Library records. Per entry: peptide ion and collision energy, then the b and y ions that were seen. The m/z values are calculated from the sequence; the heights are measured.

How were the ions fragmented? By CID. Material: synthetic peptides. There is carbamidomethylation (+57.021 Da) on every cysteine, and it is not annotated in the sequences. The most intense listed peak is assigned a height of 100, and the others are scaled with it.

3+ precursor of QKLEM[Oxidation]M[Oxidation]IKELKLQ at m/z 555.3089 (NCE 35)
250.147 1 [b_4²⁺] | 251.173 1 [y_4²⁺] | 257.161 1 [b_2] | 260.160 7 [y_2] | 315.695 1 [y_5²⁺] | 370.245 1 [b_3] |
379.742 6 [y_6²⁺] | 388.255 3 [y_3] | 397.183 1 [b_6²⁺] | 436.284 4 [y_7²⁺] | 453.725 2 [b_7²⁺] | 499.287 4 [b_4] |
501.340 13 [y_4] | 509.802 11 [y_8²⁺] | 517.772 3 [b_8²⁺] | 582.294 1 [b_9²⁺] | 583.320 24 [y_9²⁺] | 630.382 22 [y_5] |
638.836 10 [b_10²⁺] | 646.323 1 [b_5] | 647.841 37 [y_10²⁺] | 702.883 4 [b_11²⁺] | 704.383 100 [y_11²⁺] | 758.477 10 [y_6] |
759.425 17 [b_12²⁺] | 768.430 9 [y_12²⁺] | 793.358 1 [b_6] | 871.561 2 [y_7] | 906.442 1 [b_7] | 1018.597 1 [y_8] |
1163.580 1 [b_9] | 1165.632 1 [y_9] | 1276.664 1 [b_10] | 1294.675 1 [y_10]

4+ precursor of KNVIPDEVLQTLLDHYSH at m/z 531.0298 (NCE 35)
156.077 1 [y_1] | 220.091 1 [y_5³⁺] | 228.152 1 [b_4²⁺] | 243.109 1 [y_2] | 243.145 1 [b_2] | 257.786 1 [y_6³⁺] |
272.119 1 [y_4²⁺] | 276.679 1 [b_5²⁺] | 295.480 1 [y_7³⁺] | 329.163 1 [y_8³⁺] | 329.633 1 [y_5²⁺] | 334.192 1 [b_6²⁺] |
342.214 13 [b_3] | 386.175 9 [y_6²⁺] | 398.714 9 [b_7²⁺] | 406.172 1 [y_3] | 442.717 33 [y_7²⁺] | 448.248 24 [b_8²⁺] |
455.298 47 [b_4] | 493.241 26 [y_8²⁺] | 504.790 18 [b_9²⁺] | 523.923 1 [y_13³⁺] | 543.231 1 [y_4] | 552.350 1 [b_5] |
556.274 50 [y_14³⁺] | 557.270 100 [y_9²⁺] | 568.819 4 [b_10²⁺] | 572.649 1 [b_15³⁺] | 593.969 2 [y_15³⁺] | 613.812 100 [y_10²⁺] |
619.343 4 [b_11²⁺] | 656.014 1 [b_17³⁺] | 658.258 1 [y_5] | 663.346 43 [y_11²⁺] | 667.377 9 [b_6] | 675.885 3 [b_12²⁺] |
727.867 13 [y_12²⁺] | 732.427 1 [b_13²⁺] | 771.342 1 [y_6] | 785.381 6 [y_13²⁺] | 789.940 1 [b_14²⁺] | 796.420 36 [b_7] |
833.907 12 [y_14²⁺] | 858.470 1 [b_15²⁺] | 884.426 1 [y_7] | 890.449 1 [y_15²⁺] | 895.488 19 [b_8] | 983.518 1 [b_17²⁺] |
985.474 1 [y_8] | 1008.572 1 [b_9] | 1113.532 1 [y_9]

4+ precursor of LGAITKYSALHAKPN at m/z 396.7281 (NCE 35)
133.061 3 [y_1] | 171.113 41 [b_2] | 179.608 1 [y_3²⁺] | 189.440 1 [y_5³⁺] | 215.126 3 [y_4²⁺] | 227.134 2 [y_6³⁺] |
230.114 24 [y_2] | 242.150 19 [b_3] | 279.824 1 [y_8³⁺] | 283.656 62 [y_5²⁺] | 292.692 4 [b_6²⁺] | 334.179 40 [y_9³⁺] |
340.198 16 [y_6²⁺] | 355.234 8 [b_4] | 358.208 8 [y_3] | 374.224 5 [b_7²⁺] | 375.716 42 [y_7²⁺] | 376.877 19 [y_10³⁺] |
385.889 32 [b_11³⁺] | 409.568 3 [b_12³⁺] | 410.559 71 [y_11³⁺] | 417.740 2 [b_8²⁺] | 419.233 36 [y_8²⁺] | 429.246 53 [y_4] |
452.266 2 [b_13³⁺] | 453.258 22 [b_9²⁺] | 456.282 7 [b_5] | 490.940 33 [y_14³⁺] | 500.764 100 [y_9²⁺] | 509.800 8 [b_10²⁺] |
564.812 39 [y_10²⁺] | 566.305 30 [y_5] | 578.330 1 [b_11²⁺] | 584.377 7 [b_6] | 613.848 2 [b_12²⁺] | 615.336 87 [y_11²⁺] |
671.878 9 [y_12²⁺] | 677.896 2 [b_13²⁺] | 679.389 6 [y_6] | 707.396 1 [y_13²⁺] | 747.440 1 [b_7] | 750.426 1 [y_7] |
834.472 1 [b_8] | 837.458 1 [y_8] | 905.509 16 [b_9] | 1000.521 2 [y_9]

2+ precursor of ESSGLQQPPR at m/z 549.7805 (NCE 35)
175.119 2 [y_1] | 217.082 1 [b_2] | 272.172 3 [y_2] | 304.114 1 [b_3] | 313.174 1 [y_5²⁺] | 361.135 1 [b_4] |
369.224 100 [y_3] | 398.227 2 [y_7²⁺] | 441.743 12 [y_8²⁺] | 474.219 4 [b_5] | 485.259 1 [y_9²⁺] | 497.283 29 [y_4] |
602.278 4 [b_6] | 625.342 32 [y_5] | 730.337 13 [b_7] | 738.426 2 [y_6] | 795.447 4 [y_7] | 827.389 1 [b_8] |
882.479 3 [y_8] | 924.442 1 [b_9] | 969.511 1 [y_9]

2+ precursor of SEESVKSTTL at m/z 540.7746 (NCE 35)
217.082 46 [b_2] | 233.150 14 [y_2] | 334.197 2 [y_3] | 346.124 19 [b_3] | 368.216 1 [y_7²⁺] | 374.180 1 [b_7²⁺] |
421.229 7 [y_4] | 432.737 16 [y_8²⁺] | 433.157 16 [b_4] | 475.227 20 [b_9²⁺] | 497.259 8 [y_9²⁺] | 532.225 100 [b_5] |
549.324 59 [y_5] | 648.393 20 [y_6] | 660.320 5 [b_6] | 735.425 49 [y_7] | 747.352 4 [b_7] | 848.400 20 [b_8] |
864.467 89 [y_8] | 949.447 33 [b_9]

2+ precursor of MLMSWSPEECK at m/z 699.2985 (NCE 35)
245.132 15 [b_2] | 307.143 7 [y_2] | 375.160 1 [y_6²⁺] | 376.172 11 [b_3] | 436.186 5 [y_3] | 463.204 11 [b_4] |
468.200 2 [y_7²⁺] | 511.716 1 [y_8²⁺] | 565.229 2 [y_4] | 577.236 27 [y_9²⁺] | 633.778 10 [y_10²⁺] | 649.284 25 [b_5] |
662.281 58 [y_5] | 736.316 12 [b_6] | 749.313 100 [y_6] | 833.368 2 [b_7] | 935.393 47 [y_7] | 962.411 5 [b_8] |
1022.425 58 [y_8] | 1091.454 9 [b_9] | 1153.465 52 [y_9] | 1251.484 5 [b_10] | 1266.549 2 [y_10]

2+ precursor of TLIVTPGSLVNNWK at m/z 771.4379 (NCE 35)
215.139 1 [b_2] | 328.223 11 [b_3] | 333.192 1 [y_2] | 427.292 8 [b_4] | 447.235 1 [y_3] | 459.246 1 [y_8²⁺] |
507.772 8 [y_9²⁺] | 528.339 18 [b_5] | 558.296 8 [y_10²⁺] | 561.278 7 [y_4] | 607.830 2 [y_11²⁺] | 625.392 1 [b_6] |
660.346 4 [y_5] | 664.372 21 [y_12²⁺] | 682.413 1 [b_7] | 773.430 1 [y_6] | 860.462 2 [y_7] | 882.529 3 [b_9] |
917.484 4 [y_8] | 981.598 4 [b_10] | 1014.537 100 [y_9] | 1095.641 1 [b_11] | 1115.584 43 [y_10] | 1209.684 2 [b_12] |
1214.653 20 [y_11] | 1327.737 2 [y_12] | 1395.763 1 [b_13]

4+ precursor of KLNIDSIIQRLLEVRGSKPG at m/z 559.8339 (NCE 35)
173.092 12 [y_2] | 201.119 1 [y_6³⁺] | 223.124 1 [y_5²⁺] | 234.142 1 [y_7³⁺] | 235.160 1 [b_4²⁺] | 242.186 3 [b_2] |
277.156 1 [y_8³⁺] | 292.674 1 [b_5²⁺] | 301.174 1 [y_6²⁺] | 301.187 1 [y_3] | 314.850 1 [y_9³⁺] | 336.190 1 [b_6²⁺] |
350.709 100 [y_7²⁺] | 356.229 2 [b_3] | 388.219 1 [y_4] | 394.572 1 [b_10³⁺] | 415.230 1 [y_8²⁺] | 432.266 1 [b_11³⁺] |
445.241 4 [y_5] | 447.265 2 [y_12³⁺] | 449.274 1 [b_8²⁺] | 469.313 4 [b_4] | 471.772 3 [y_9²⁺] | 484.960 7 [y_13³⁺] |
513.303 2 [b_9²⁺] | 522.654 13 [y_14³⁺] | 528.314 35 [y_10²⁺] | 545.998 8 [b_14³⁺] | 551.665 61 [y_15³⁺] | 584.340 17 [b_5] |
590.007 24 [y_16³⁺] | 591.354 5 [b_10²⁺] | 598.032 2 [b_15³⁺] | 601.342 1 [y_6] | 606.365 2 [y_11²⁺] | 627.702 25 [y_17³⁺] |
646.049 1 [b_17³⁺] | 647.896 5 [b_11²⁺] | 665.716 2 [y_18³⁺] | 670.394 4 [y_12²⁺] | 671.372 3 [b_6] | 688.748 15 [b_18³⁺] |
700.410 4 [y_7] | 703.411 52 [y_19³⁺] | 721.099 2 [b_19³⁺] | 726.936 6 [y_13²⁺] | 768.959 91 [b_13²⁺] | 783.478 6 [y_14²⁺] |
784.456 5 [b_7] | 818.493 1 [b_14²⁺] | 826.994 16 [y_15²⁺] | 829.453 2 [y_8] | 884.507 37 [y_16²⁺] | 896.544 1 [b_15²⁺] |
897.540 2 [b_8] | 941.049 13 [y_17²⁺] | 942.537 2 [y_9] | 968.571 20 [b_17²⁺] | 998.071 4 [y_18²⁺] | 1025.599 1 [b_9] |
1032.618 1 [b_18²⁺] | 1054.613 1 [y_19²⁺] | 1055.621 1 [y_10] | 1081.144 1 [b_19²⁺] | 1181.700 1 [b_10]

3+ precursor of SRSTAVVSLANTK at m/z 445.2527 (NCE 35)
147.113 1 [y_1] | 166.090 1 [b_3²⁺] | 217.124 1 [y_4²⁺] | 244.140 1 [b_2] | 248.160 1 [y_2] | 252.132 1 [b_5²⁺] |
273.666 2 [y_5²⁺] | 301.666 9 [b_6²⁺] | 317.182 25 [y_6²⁺] | 331.172 5 [b_3] | 351.201 50 [b_7²⁺] | 362.203 11 [y_3] |
366.716 36 [y_7²⁺] | 394.717 27 [b_8²⁺] | 416.250 11 [y_8²⁺] | 432.220 4 [b_4] | 433.241 100 [y_4] | 451.259 13 [b_9²⁺] |
451.769 13 [y_9²⁺] | 486.777 19 [b_10²⁺] | 502.293 2 [y_10²⁺] | 503.257 12 [b_5] | 543.799 5 [b_11²⁺] | 545.809 1 [y_11²⁺] |
546.325 31 [y_5] | 594.323 6 [b_12²⁺] | 602.326 41 [b_6] | 623.859 1 [y_12²⁺] | 633.357 47 [y_6] | 701.394 15 [b_7] |
732.425 9 [y_7] | 788.426 3 [b_8] | 831.493 1 [y_8] | 901.510 1 [b_9] | 1090.610 1 [y_11]

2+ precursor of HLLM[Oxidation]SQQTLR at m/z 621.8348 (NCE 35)
175.119 1 [y_1] | 251.150 53 [b_2] | 288.203 3 [y_2] | 299.655 1 [b_5²⁺] | 323.188 1 [y_5²⁺] | 364.234 8 [b_3] |
366.704 1 [y_6²⁺] | 389.251 5 [y_3] | 427.713 1 [b_7²⁺] | 440.221 3 [y_7²⁺] | 478.237 1 [b_8²⁺] | 496.763 2 [y_8²⁺] |
511.270 8 [b_4] | 517.309 6 [y_4] | 534.779 1 [b_9²⁺] | 553.305 9 [y_9²⁺] | 598.302 4 [b_5] | 645.368 6 [y_5] |
726.360 3 [b_6] | 732.400 22 [y_6] | 854.419 4 [b_7] | 879.435 31 [y_7] | 955.467 2 [b_8] | 992.519 100 [y_8] |
1068.551 6 [b_9] | 1105.603 15 [y_9]

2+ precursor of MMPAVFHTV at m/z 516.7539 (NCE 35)
219.134 1 [y_2] | 263.088 22 [b_2] | 356.193 2 [y_3] | 360.141 1 [b_3] | 385.713 96 [y_7²⁺] | 407.691 1 [b_7²⁺] |
431.178 2 [b_4] | 451.234 2 [y_8²⁺] | 458.214 100 [b_8²⁺] | 503.261 6 [y_4] | 530.247 4 [b_5] | 602.330 2 [y_5] |
673.367 1 [y_6] | 677.315 1 [b_6] | 770.420 66 [y_7] | 814.374 1 [b_7] | 901.460 1 [y_8] | 915.422 3 [b_8]

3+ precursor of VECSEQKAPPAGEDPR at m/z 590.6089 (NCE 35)
175.119 2 [y_1] | 194.103 1 [y_3²⁺] | 229.118 2 [b_2] | 272.172 64 [y_2] | 287.135 1 [y_5²⁺] | 322.654 1 [y_6²⁺] |
371.180 1 [y_7²⁺] | 387.199 1 [y_3] | 389.149 2 [b_3] | 419.706 54 [y_8²⁺] | 431.192 1 [b_7²⁺] | 455.225 1 [y_9²⁺] |
466.711 17 [b_8²⁺] | 476.181 1 [b_4] | 515.237 20 [b_9²⁺] | 516.241 4 [y_4] | 519.272 2 [y_10²⁺] | 563.763 4 [b_10²⁺] |
573.263 8 [y_5] | 583.302 2 [y_11²⁺] | 599.282 3 [b_11²⁺] | 605.224 1 [b_5] | 627.793 2 [b_12²⁺] | 644.300 2 [y_6] |
647.823 2 [y_12²⁺] | 691.339 7 [y_13²⁺] | 692.314 2 [b_13²⁺] | 733.282 1 [b_6] | 741.353 22 [y_7] | 749.828 100 [b_14²⁺] |
771.354 16 [y_14²⁺] | 798.354 1 [b_15²⁺] | 835.876 1 [y_15²⁺] | 838.405 14 [y_8] | 861.377 3 [b_7] | 909.442 1 [y_9] |
932.414 48 [b_8] | 1029.467 1 [b_9] | 1126.520 1 [b_10] | 1197.557 1 [b_11] | 1381.671 1 [y_13]

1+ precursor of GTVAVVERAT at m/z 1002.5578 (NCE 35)
329.182 4 [b_4] | 347.204 14 [y_3] | 428.250 9 [b_5] | 476.246 2 [y_4] | 527.319 5 [b_6] | 575.315 4 [y_5] |
656.361 4 [b_7] | 674.383 3 [y_6] | 745.420 5 [y_7] | 812.462 93 [b_8] | 844.489 4 [y_8] | 883.500 100 [b_9] |
945.536 1 [y_9]

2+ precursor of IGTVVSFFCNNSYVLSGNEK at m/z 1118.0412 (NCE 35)
371.229 4 [b_4] | 390.198 3 [y_3] | 447.220 22 [y_4] | 470.297 19 [b_5] | 534.252 68 [y_5] | 557.329 2 [b_6] |
647.336 95 [y_6] | 692.812 1 [y_12²⁺] | 704.398 6 [b_7] | 746.404 61 [y_7] | 766.346 1 [y_13²⁺] | 839.880 1 [y_14²⁺] |
851.466 6 [b_8] | 883.396 3 [y_15²⁺] | 909.468 29 [y_8] | 932.930 14 [y_16²⁺] | 982.465 6 [y_17²⁺] | 996.500 31 [y_9] |
1011.497 6 [b_9] | 1032.988 3 [y_18²⁺] | 1061.499 2 [y_19²⁺] | 1110.543 12 [y_10] | 1125.540 2 [b_10] | 1224.585 42 [y_11] |
1239.583 10 [b_11] | 1326.615 10 [b_12] | 1384.616 83 [y_12] | 1489.678 12 [b_13] | 1531.685 100 [y_13] | 1588.746 28 [b_14] |
1678.753 39 [y_14] | 1701.830 24 [b_15] | 1765.785 89 [y_15] | 1788.863 7 [b_16] | 1845.884 1 [b_17] | 1864.853 18 [y_16] |
1959.927 2 [b_18] | 1963.922 1 [y_17]